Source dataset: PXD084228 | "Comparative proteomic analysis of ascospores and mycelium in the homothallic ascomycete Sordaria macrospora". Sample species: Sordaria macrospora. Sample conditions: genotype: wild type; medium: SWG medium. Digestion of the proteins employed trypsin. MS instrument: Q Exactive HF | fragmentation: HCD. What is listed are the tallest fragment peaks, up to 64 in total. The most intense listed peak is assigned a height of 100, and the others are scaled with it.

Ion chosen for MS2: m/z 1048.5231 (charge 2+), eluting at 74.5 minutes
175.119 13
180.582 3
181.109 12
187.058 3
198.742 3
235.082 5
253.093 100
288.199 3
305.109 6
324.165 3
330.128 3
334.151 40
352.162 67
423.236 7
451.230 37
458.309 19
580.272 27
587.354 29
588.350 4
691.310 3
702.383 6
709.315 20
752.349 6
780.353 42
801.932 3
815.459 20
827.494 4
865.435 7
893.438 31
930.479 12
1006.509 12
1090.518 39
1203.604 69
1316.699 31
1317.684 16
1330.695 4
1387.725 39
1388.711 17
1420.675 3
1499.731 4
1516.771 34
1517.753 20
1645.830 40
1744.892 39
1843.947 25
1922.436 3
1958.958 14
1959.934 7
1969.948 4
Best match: HDVVEEAILC[+57.0215]DIDEAVIR [secure, 99%]
Formula: C89H146N24O32S | Intensity explained: 80% | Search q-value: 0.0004 | Protein: PABS domain-containing protein (SMACR_06606, A0A8S8ZQ55) | Residues: 107-124 | Neutral mass: 2095.032 Da | Residues the ladder does not order: C10-D11, A15-I17
Peak identities: {"y1": 175.12, "b2-H2O": 235.08, "b2": 253.09, "a3": 324.17, "internal EEA": 330.13, "b3-H2O": 334.15, "b3": 352.16, "a4": 423.24, "b4": 451.23, "y4": 458.31, "b5": 580.27, "y5": 587.35, "b6-H2O": 691.31, "y6": 702.38, "b6": 709.32, "b7": 780.35, "y7": 815.46, "b8": 893.44, "y9": 1090.52, "y10": 1203.60, "y11": 1316.70, "y12": 1387.73, "y13-NH3": 1499.73, "y13": 1516.77, "y15": 1744.89, "y16": 1843.95, "y17": 1958.96}